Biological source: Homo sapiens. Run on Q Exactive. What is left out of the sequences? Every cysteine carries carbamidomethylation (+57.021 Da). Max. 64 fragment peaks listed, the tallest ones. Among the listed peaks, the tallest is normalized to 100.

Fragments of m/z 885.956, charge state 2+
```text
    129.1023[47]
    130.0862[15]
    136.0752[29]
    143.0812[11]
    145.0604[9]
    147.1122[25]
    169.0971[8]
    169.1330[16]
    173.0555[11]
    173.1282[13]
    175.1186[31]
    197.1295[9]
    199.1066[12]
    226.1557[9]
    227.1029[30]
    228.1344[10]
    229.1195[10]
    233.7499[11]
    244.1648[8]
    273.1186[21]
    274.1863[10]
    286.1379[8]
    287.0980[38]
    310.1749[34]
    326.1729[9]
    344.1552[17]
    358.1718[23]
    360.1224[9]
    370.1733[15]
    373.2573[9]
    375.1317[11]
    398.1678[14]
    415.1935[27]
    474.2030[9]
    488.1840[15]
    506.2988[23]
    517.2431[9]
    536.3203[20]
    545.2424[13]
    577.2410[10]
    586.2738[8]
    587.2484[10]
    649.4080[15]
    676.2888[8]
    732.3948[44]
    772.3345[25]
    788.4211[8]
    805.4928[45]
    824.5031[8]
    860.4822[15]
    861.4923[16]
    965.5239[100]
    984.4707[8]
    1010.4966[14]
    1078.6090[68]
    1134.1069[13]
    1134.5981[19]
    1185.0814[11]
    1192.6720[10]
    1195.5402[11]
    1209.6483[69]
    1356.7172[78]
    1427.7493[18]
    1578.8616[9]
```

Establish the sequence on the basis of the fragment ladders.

The neutral mass calculated from the precursor m/z 885.956 and charge 2+ is 1769.897 Da.

Starting from water plus a proton (19.018), the y series reads from the C-terminus:
y1 175.1186: +156.1008 = R
y2 274.1863: +99.0677 = V
y3 373.2573: +99.0710 = V
y4 536.3203: +163.0630 = Y
y5 649.4080: +113.0877 = L/I
y 805.4928: +156.0848 = a mass that would fit R, or G + V
y 965.5239: +160.0311 = C(+57.02)
y 1078.6090: +113.0851 = L/I
y 1209.6483: +131.0393 = M
y 1356.7172: +147.0689 = F
y 1427.7493: +71.0321 = A
Beyond the last y ion, up to the whole peptide (MH+): 343.16 = an unresolved gap

The b ions, taken from the N-terminus, build up from a proton (1.007):
b2 143.0812: +142.0739 = a mass that would fit A + A
b4 344.1552: +201.0740 = a mass that would fit N + S
b5 415.1935: +71.0383 = A

Combined: [gap 142.0739][gap 201.0740]AFMLC[gap 156.0848]LYVVR. These steps give only the mass of each gap. Mass does not tell L from I, so L stands for either.

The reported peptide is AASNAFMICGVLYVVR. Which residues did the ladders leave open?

AA accounts for the 142.0739 gap (calc. 142.074).
SN accounts for the 201.0740 gap (calc. 201.075).
GV accounts for the 156.0848 gap (calc. 156.090).
Whole peptide: calculated 1769.896 Da, measured 1769.897.

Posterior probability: 0.99
Fragment ions:
ion	m/z
Y immonium	136.0752
b2	143.0812
y1	175.1186
int ASN	273.1186
y2	274.1863
b4	344.1552
y3	373.2573
b5-NH3	398.1678
b5	415.1935
y4	536.3203
b6-NH3	545.2424
y5	649.4080
y7	805.4928
y8	965.5239
y9	1078.6090
y10	1209.6483
y11	1356.7172
y12	1427.7493